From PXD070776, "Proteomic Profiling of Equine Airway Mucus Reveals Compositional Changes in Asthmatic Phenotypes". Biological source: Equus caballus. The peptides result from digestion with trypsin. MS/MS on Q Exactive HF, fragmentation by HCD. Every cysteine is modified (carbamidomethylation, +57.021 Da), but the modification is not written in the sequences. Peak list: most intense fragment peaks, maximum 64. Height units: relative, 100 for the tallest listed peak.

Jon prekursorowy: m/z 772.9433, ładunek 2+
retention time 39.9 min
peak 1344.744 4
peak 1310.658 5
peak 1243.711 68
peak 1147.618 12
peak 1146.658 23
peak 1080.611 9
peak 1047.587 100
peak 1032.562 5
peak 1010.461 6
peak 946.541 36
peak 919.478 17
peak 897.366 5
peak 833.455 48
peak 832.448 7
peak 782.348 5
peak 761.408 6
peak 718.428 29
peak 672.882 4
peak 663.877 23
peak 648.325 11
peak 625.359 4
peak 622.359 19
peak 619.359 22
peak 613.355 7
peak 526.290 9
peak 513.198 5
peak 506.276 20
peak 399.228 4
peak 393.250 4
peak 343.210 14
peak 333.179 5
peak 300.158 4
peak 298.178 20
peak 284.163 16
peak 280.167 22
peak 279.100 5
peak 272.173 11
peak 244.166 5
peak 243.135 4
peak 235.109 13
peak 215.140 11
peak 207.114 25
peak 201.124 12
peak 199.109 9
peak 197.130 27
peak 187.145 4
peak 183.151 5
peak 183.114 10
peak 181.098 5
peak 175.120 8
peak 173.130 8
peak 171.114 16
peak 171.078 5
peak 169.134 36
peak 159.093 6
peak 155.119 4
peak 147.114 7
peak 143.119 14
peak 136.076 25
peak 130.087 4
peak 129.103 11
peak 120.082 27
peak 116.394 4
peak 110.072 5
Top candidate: LSTPVTLDVLYAPR
Probability: 99%
Modifications: none
Elemental formula: C71H117N17O21
Precursor error: +7.2 ppm
Backbone bonds with an ion: 12 of 13
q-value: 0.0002
From protein: Sialoadhesin (SIGLEC1, F7CN95)
Location: 1156-1169
Organism: Equus caballus
Neutral mass: 1543.872 Da
Order taken from the database: L1-S2
Fragment ions: 136.076: imm(Y); 169.134: int(PV-CO); 171.114: int(TP-CO); 173.130: a2; 175.120: y1; 181.098: int(TP-H2O); 183.114: b2-H2O; 187.145: int(TL-CO); 197.130: int(PV); 199.109: int(TP); 201.124: b2; 207.114: int(YA-CO); 215.140: int(TL); 235.109: int(YA); 272.173: y2; 280.167: int(TPV-H2O); 284.163: b3-H2O; 298.178: int(TPV); 343.210: y3; 399.228: b4; 506.276: y4; 526.290: int(PVTLD); 613.355: y11-H2O(2+); 619.359: y5; 622.359: y11(2+); 625.359: int(PVTLDV); 663.877: y12-H2O(2+); 672.882: y12(2+); 718.428: y6; 833.455: y7; 946.541: y8; 1047.587: y9; 1146.658: y10; 1243.711: y11